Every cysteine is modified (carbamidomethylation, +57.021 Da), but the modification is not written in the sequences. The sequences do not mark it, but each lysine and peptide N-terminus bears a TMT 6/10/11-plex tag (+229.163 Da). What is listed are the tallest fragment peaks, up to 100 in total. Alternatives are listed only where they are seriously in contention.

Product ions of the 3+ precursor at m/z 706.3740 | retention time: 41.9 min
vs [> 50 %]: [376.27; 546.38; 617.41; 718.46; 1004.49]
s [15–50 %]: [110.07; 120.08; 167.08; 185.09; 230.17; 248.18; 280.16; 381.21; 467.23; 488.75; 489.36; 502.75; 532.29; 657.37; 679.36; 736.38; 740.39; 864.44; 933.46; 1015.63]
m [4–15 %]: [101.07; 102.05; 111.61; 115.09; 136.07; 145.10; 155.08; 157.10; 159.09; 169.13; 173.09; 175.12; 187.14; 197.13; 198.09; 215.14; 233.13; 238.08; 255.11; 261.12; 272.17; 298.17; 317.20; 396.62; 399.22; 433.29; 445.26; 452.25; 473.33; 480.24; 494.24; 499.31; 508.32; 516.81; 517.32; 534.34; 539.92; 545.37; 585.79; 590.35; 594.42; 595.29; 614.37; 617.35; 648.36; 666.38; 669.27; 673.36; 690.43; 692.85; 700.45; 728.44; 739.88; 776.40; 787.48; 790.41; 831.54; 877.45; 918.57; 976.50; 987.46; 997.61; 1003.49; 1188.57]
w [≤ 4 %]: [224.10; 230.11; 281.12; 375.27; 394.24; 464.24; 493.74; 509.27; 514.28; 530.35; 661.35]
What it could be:
1) SQSFGQS[Phospho]APSLTAGLK (99%)
PTMs: phosphorylation on S7
Elemental formula: C84[13C]8H152N21[15N]2O31P
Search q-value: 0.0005
Taxon: Danio rerio
Measured neutral mass: 2116.100 Da
Annotation:
101.07 → imm. Q
120.08 → imm. F
145.10 → int TA-CO
155.08 → int TA-H2O
157.10 → int PS-CO
167.08 → int PS-H2O
173.09 → int TA
185.09 → int PS
187.14 → int LT-CO
197.13 → int LT-H2O
215.14 → int LT
230.11 → int TAG
230.17 → intact tag
280.16 → int PSL-H2O
298.17 → int PSL
317.20 → b(1)
376.27 → y(1)
399.22 → int PSLT
445.26 → b(2)
489.36 → y(2)
499.31 → y(8)-H2O 2+
508.32 → y(8) 2+
514.28 → b(3)-H2O
532.29 → b(3)
546.38 → y(3)
617.41 → y(4)
661.35 → b(4)-H2O
679.36 → b(4)
700.45 → y(5)-H2O
718.46 → y(5)
736.38 → b(5)
831.54 → y(6)
864.44 → b(6)
918.57 → y(7)
933.46 → b(7)-H3PO4
997.61 → y(8)-H2O
1004.49 → b(8)-H3PO4
1015.63 → y(8)
1188.57 → b(10)-H3PO4

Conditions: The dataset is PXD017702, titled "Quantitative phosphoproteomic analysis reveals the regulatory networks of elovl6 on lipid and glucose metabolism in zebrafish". Species: Danio rerio. Recorded for this sample: material: liver; extract: IMAC phosphopeptide enrichment; tmt mix: wild type and elovl6 knockout livers. The peptides come from proteins digested with trypsin. Mass spectrometer: Q Exactive Plus. Fragmentation method: HCD.